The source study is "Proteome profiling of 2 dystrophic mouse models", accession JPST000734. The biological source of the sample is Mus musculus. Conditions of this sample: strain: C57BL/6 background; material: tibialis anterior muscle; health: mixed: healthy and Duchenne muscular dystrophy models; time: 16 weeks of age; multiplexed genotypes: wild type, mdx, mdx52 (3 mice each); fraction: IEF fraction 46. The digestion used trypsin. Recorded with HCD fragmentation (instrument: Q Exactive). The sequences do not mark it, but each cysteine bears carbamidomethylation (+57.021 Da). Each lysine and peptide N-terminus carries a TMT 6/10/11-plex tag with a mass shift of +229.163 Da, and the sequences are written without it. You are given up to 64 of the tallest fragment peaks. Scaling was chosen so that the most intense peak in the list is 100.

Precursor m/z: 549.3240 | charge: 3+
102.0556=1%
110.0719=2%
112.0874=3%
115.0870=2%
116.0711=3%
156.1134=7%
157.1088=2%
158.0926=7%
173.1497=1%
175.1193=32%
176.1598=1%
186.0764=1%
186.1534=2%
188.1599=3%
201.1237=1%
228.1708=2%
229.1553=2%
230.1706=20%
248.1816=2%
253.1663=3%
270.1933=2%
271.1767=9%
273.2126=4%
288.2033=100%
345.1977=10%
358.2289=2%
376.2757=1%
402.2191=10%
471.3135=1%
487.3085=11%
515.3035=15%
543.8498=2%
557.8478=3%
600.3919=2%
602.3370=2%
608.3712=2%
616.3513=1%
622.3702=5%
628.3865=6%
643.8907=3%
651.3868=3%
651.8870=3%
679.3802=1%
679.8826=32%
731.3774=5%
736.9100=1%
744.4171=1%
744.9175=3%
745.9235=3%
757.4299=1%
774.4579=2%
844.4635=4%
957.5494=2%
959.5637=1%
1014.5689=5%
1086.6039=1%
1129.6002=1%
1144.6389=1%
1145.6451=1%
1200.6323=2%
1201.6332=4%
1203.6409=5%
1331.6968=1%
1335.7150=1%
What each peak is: nothing assigned
Best hit: unknown
Precursor neutral mass: 1644.950 Da